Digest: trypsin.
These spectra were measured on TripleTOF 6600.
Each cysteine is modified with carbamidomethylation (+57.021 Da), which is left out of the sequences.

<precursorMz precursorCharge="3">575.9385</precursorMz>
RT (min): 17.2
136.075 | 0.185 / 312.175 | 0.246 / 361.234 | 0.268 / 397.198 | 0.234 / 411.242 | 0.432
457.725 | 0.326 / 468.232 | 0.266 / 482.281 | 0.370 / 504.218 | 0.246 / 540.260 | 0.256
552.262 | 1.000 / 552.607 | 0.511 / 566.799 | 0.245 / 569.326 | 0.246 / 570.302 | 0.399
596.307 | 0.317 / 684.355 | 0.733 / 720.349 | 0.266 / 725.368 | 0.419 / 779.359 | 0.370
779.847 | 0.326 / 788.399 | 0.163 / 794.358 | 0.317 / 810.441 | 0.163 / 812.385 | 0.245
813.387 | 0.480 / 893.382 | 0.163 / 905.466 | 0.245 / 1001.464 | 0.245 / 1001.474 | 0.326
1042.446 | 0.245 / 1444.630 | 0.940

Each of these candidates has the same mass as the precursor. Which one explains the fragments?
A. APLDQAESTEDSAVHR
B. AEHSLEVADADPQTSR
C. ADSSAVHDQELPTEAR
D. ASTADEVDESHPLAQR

Candidate A. The counts of b and y ions that match are 12 for A, 0 for B, 0 for C and 0 for D.

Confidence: confident
Ions assigned:
  552.262 y_15+++
  1444.630 y_13
  684.355 y_6
  813.387 y_7
  411.242 y_3
  482.281 y_4
  779.359 y_14++
  457.725 y_8++
  596.307 b_6
  794.358 b_8-H2O
  312.175 y_2
  569.326 y_5
  812.385 b_8
  1001.464 y_9